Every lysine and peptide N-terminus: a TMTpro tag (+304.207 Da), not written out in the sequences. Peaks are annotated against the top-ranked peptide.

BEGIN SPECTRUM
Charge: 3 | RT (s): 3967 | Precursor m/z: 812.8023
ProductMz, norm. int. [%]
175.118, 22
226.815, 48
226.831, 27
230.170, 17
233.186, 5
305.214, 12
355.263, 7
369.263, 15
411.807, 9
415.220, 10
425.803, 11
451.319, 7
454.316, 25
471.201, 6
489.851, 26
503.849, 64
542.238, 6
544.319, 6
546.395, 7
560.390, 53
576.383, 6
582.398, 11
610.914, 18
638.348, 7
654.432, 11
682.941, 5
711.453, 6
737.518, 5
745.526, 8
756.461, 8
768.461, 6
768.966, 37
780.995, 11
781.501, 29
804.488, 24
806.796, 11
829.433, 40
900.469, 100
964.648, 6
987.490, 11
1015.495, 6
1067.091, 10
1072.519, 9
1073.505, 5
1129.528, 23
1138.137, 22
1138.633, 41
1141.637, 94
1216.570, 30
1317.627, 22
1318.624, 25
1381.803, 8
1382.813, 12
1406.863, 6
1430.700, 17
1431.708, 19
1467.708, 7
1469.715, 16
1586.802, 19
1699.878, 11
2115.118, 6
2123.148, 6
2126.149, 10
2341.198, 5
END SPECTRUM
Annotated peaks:
175.118: y1 +R
544.319: y5
829.433: y8 +PGM
415.220: y8^2+
900.469: y9 +A
1015.495: y10 +D
1072.519: y11 +G
1129.528: y12 +G
1216.570: y13 +S
1317.627: y14 +T
1430.700: y15 +L
1586.802: y17 +GV
1699.878: y18 +I
737.518: b1 +K
369.263: b1^2+
425.803: b2^2+ +I
454.316: b3^2+ +G
503.849: b4^2+ +V
560.390: b5^2+ +L
610.914: b6^2+ +T
654.432: b7^2+ +S
682.941: b8^2+ +G
711.453: b9^2+ +G
768.966: b10^2+ +D
804.488: b11^2+ +A
806.796: precursor-H2O^3+
471.201: internal PGMNA
542.238: internal PGMNAA
305.214: cleaved tag
1318.624: y14 13C
1431.708: y15 13C
Sequences that fit: {"KIGVLTSGGDAPGMNAAIR": "99%"}
PTMs: only the fixed ones; Chemical formula: C93[13C]14H184N26[15N]4O31S; Matched intensity: 57%; Backbone bonds with an ion: 13 of 18; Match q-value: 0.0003; Observed mass: 2435.385 Da; Order not fixed by the main ion series: P12-M14, N15-I18

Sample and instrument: Proteolysis was carried out with trypsin. What were the spectra measured on? Orbitrap Fusion Lumos.